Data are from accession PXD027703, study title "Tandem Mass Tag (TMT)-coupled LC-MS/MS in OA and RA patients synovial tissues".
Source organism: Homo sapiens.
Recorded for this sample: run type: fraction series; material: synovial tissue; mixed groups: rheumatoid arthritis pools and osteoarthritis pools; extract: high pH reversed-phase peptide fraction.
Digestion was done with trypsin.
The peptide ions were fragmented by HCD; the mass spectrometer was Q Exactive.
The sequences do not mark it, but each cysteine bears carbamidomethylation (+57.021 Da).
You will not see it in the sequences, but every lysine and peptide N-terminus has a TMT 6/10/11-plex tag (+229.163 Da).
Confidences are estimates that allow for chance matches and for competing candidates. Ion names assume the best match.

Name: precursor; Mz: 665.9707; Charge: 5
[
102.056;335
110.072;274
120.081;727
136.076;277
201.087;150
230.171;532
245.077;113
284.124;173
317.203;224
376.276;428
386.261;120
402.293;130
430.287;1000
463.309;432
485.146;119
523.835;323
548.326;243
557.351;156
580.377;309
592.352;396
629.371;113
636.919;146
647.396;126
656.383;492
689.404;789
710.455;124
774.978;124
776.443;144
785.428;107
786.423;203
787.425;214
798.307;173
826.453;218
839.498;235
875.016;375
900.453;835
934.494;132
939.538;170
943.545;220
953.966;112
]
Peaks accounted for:
m/z 376.28: y1 +K
m/z 463.31: y2 +S
m/z 592.35: y3 +E
m/z 689.40: y4 +P
m/z 523.84: y5^2+ +K
m/z 580.38: y6^2+ +I
m/z 636.92: y7^2+ +L
m/z 710.46: y8^2+ +F
m/z 774.98: y9^2+ +E
m/z 839.50: y10^2+ +E
m/z 875.02: y11^2+ +A
m/z 943.55: y12^2+ +H
m/z 629.37: y12^3+
m/z 776.44: y16^3+
m/z 317.20: b1 +S
m/z 430.29: b2 +L
m/z 656.38: b4 +PE
m/z 785.43: b5 +E
m/z 900.45: b6 +D
m/z 953.97: b15^2+
m/z 402.29: a2
m/z 201.09: internal AE
m/z 245.08: internal ED
m/z 102.06: Imm-E
m/z 110.07: Imm-H
m/z 120.08: Imm-F
m/z 230.17: cleaved tag
Top candidate: SLPEEDVAEIQHAEEFLIKPESK
Estimated confidence: 99%
PTMs: only the fixed ones
Elemental formula: C141[13C]12H244N31[15N]3O47
Protein: H/ACA ribonucleoprotein complex subunit DKC1 (DKC1, O60832)
Position in protein: 21-43
Species: Homo sapiens
Order not shown by the fragments: P3-E4, A8-Q11